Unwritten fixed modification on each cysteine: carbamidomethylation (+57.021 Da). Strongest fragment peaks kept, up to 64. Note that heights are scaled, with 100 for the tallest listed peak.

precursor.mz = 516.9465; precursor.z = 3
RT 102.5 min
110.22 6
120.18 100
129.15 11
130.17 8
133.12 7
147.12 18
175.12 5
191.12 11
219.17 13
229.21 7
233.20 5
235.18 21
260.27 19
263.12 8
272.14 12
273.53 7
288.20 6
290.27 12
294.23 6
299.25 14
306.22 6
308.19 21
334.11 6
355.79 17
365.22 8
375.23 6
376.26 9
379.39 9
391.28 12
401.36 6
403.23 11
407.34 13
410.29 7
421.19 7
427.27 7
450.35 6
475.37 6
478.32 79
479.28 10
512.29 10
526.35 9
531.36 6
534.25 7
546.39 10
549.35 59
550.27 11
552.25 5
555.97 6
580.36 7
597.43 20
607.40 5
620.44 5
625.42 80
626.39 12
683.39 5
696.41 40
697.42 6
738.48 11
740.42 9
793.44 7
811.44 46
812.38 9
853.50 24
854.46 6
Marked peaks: [(147.12, "y1 +K"), (260.27, "y2 +I"), (391.28, "y3 +M"), (549.35, "y5 +AS"), (696.41, "y6 +F"), (811.44, "y7 +D"), (308.19, "b3 +LGH"), (407.34, "b4 +V"), (625.42, "b6 +AF"), (738.48, "b7 +L"), (853.50, "b8 +D"), (427.27, "b8++"), (129.15, "y1-H2O"), (531.36, "y5-H2O"), (793.44, "y7-H2O"), (290.27, "b3-H2O"), (607.40, "b6-H2O"), (450.35, "a5"), (597.43, "a6"), (478.32, "y4 or b5"), (110.22, "immonium H"), (120.18, "immonium F"), (550.27, "y5 13C"), (626.39, "b6 13C"), (697.42, "y6 13C"), (812.38, "y7 13C"), (854.46, "b8 13C")]
Assignment: LGHVAFLDFASMIK
How sure: confident, 99%
Elemental formula: C73H113N17O18S
Calculated mass: 1547.8170 Da
Intensity explained: 67%
Cleavages seen: 9 of 13
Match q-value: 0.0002
Protein match: Phytoene dehydrogenase (HKX05_00510, A0A7Y7QWS8)
Residues: 139-152
Measured neutral mass: 1547.818 Da
Order not fixed by the main ion series: L1-H3, A5-F6, A10-S11

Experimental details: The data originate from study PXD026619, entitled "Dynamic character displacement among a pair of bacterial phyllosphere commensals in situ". Organisms in this study: Rhizobium sp. Leaf68 and Sphingomonas sp. Leaf257. The proteins had been digested by trypsin. MS/MS on Orbitrap Fusion, fragmentation by HCD. Expect fragment mass errors of up to 0.5 m/z.